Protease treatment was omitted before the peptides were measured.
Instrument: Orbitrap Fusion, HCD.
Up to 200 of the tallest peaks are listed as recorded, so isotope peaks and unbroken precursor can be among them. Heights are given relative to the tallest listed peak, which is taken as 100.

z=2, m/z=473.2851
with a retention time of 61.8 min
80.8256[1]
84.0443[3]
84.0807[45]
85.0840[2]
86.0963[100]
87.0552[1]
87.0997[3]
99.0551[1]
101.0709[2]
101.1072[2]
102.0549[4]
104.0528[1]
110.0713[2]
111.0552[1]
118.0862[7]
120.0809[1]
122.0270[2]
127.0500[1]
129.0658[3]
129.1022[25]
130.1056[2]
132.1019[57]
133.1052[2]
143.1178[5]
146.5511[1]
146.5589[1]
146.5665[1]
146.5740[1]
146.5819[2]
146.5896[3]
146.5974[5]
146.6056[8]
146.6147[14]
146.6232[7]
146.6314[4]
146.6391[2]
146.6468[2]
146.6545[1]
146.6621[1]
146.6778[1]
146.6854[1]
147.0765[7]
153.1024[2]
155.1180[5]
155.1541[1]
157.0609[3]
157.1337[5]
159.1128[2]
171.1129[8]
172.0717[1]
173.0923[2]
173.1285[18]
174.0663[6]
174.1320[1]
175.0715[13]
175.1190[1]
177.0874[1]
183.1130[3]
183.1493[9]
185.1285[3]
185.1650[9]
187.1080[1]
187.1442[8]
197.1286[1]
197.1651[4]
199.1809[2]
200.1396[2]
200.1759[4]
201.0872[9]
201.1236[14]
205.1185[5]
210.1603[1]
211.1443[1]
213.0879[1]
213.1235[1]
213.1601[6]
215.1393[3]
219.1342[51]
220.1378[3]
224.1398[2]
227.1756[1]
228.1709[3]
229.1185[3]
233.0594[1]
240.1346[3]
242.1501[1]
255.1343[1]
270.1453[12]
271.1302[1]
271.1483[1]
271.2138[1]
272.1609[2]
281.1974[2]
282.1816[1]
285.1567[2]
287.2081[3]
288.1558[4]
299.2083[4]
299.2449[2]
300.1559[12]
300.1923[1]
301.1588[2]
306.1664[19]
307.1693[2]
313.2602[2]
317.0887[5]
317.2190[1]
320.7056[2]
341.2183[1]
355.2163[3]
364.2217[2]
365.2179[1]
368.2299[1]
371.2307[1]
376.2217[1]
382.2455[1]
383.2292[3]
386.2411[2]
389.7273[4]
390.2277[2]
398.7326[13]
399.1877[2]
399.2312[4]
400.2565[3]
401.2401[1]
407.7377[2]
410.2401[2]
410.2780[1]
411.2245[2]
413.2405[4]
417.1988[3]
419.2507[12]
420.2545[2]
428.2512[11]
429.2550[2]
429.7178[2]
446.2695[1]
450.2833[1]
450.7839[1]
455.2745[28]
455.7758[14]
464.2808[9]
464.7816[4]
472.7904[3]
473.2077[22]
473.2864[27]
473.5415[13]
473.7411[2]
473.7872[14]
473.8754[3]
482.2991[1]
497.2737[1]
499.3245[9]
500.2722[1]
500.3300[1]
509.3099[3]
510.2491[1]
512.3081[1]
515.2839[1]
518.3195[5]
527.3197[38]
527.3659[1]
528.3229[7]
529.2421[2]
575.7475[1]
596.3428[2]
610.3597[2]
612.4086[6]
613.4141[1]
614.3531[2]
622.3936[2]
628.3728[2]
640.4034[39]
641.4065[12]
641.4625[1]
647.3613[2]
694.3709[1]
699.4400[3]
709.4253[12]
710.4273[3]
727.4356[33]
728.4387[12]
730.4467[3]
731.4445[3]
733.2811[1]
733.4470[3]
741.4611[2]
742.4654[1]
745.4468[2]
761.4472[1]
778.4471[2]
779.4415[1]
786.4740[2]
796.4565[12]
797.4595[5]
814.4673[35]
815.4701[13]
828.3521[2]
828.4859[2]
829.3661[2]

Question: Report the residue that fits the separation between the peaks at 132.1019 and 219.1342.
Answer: Observed difference: 87.0323. Matching residue: serine (S). Residue mass: 87.0320.

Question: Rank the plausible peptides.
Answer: KVAEVLSSL, 0.99

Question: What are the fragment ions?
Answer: y1 132.1019 | y2 219.1342 | y3 306.1664 | y4 419.2507 | y5 518.3195 | y6 647.3613 | b2 228.1709 | b3 299.2083 | b4 428.2512 | b5 527.3197 | b6 640.4034 | b6 2+ 320.7056 | b7 727.4356 | b7 2+ 364.2217 | b8 814.4673 | b8 2+ 407.7377 | y2-H2O 201.1236 | y3-H2O 288.1558 | y4-H2O 401.2401 | b2-H2O 210.1603 | b2-NH3 211.1443 | b3-H2O 281.1974 | b3-NH3 282.1816 | b4-H2O 410.2401 | b4-NH3 411.2245 | b5-H2O 509.3099 | b6-H2O 622.3936 | b7-H2O 709.4253 | b7-H2O 2+ 355.2163 | b8-H2O 796.4565 | b8-H2O 2+ 398.7326 | a1 101.1072 | a2 200.1759 | a3 271.2138 | a4 400.2565 | a5 499.3245 | a6 612.4086 | a7 699.4400 | a8 786.4740 | precursor-H2O 2+ 464.2808 | precursor 2+ 473.2864 | internal-VA-CO 143.1178 | internal-SS-CO 147.0765 | internal-SS-H2O 157.0609 | internal-VA 171.1129 | internal-AE-CO 173.0923 | internal-SS 175.0715 | internal-VL-CO 185.1650 | internal-AE 201.0872 | internal-VL 213.1601 | internal-EV 229.1185 | internal-VAE 300.1559 | internal-VLS 300.1923 | internal-AEVL 413.2405 | imm. E-H2O 84.0443 | imm. K-NH3 84.0807 | imm. L/I 86.0963 | imm. E 102.0549 | imm. K-NH3 iso1 85.0840 | imm. L/I iso1 87.0997 | y1 iso1 133.1052 | y2 iso1 220.1378 | internal-VAE iso1 301.1588 | y3 iso1 307.1693 | b8-H2O 2+ iso1 399.2312 | y4 iso1 420.2545 | b4 iso1 429.2550 | precursor-H2O 2+ iso1 464.7816 | precursor 2+ iso1 473.7872 | a5 iso1 500.3300 | b5 iso1 528.3229 | a6 iso1 613.4141 | b6 iso1 641.4065 | b7-H2O iso1 710.4273 | b7 iso1 728.4387 | b8-H2O iso1 797.4595 | b8 iso1 815.4701

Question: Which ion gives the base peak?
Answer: The ion observed at m/z 86.0963 is imm. L/I. It represents the immonium ion of leucine or isoleucine.

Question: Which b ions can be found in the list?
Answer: b2, b3, b4, b5, b6, b7 and b8.